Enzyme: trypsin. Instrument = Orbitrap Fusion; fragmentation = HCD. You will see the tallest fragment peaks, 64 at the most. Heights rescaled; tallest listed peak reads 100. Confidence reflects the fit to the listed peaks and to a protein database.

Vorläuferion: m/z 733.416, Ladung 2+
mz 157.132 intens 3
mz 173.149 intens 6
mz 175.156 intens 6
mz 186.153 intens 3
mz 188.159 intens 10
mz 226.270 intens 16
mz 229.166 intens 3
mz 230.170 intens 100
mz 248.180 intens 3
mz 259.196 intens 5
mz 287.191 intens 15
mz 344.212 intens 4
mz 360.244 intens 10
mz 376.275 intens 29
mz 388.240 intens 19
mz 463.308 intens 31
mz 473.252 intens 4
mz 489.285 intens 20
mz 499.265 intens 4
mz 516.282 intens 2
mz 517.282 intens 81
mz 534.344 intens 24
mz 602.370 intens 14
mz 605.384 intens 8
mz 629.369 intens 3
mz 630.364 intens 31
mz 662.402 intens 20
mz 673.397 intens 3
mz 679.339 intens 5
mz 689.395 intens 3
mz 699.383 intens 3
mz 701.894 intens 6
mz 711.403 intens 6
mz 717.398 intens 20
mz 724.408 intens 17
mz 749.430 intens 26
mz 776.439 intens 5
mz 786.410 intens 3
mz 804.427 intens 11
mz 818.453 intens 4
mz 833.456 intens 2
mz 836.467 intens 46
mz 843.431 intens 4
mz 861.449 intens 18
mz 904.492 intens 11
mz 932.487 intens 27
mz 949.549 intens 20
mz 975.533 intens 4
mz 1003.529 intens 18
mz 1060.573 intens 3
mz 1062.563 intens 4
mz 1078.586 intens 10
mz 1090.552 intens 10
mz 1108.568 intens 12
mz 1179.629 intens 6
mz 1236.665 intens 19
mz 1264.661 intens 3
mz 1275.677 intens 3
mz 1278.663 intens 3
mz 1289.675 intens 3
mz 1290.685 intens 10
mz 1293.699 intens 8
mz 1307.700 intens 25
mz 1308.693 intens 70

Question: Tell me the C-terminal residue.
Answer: Lysine (K)

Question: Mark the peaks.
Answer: tag ion = 230.170; a1 = 259.196; b1 = 287.191; a2 = 360.244; y1 = 376.275; b2 = 388.240; y2 = 463.308; a3 = 489.285; b3-18 = 499.265; b3 = 517.282; y3 = 534.344; a4 = 602.370; y4 = 605.384; b4 = 630.364; y5 = 662.402; b5-18 = 699.383; b5 = 717.398; prec-18^2 = 724.408; y6 = 749.430; b6-18 = 786.410; b6 = 804.427; y7-18 = 818.453; a7 = 833.456; y7 = 836.467; b7-18 = 843.431; b7 = 861.449; a8 = 904.492; b8 = 932.487; y8 = 949.549; a9 = 975.533; b9 = 1003.529; y9-18 = 1060.573; a10 = 1062.563; y9 = 1078.586; b10 = 1090.552; y10 = 1179.629

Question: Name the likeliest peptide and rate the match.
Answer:
  (+229.16)-GTEISSGAASK(+229.16), probability 99%

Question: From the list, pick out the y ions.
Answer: y1, y2, y3, y4, y5, y6, y7, y8, y9 and y10.

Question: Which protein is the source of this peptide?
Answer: Ribonucleoprotein PTB-binding 2 (RAVER2, Q9HCJ3), residues 554 to 564.

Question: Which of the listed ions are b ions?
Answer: b1, b2, b3, b4, b5, b6, b7, b8, b9 and b10.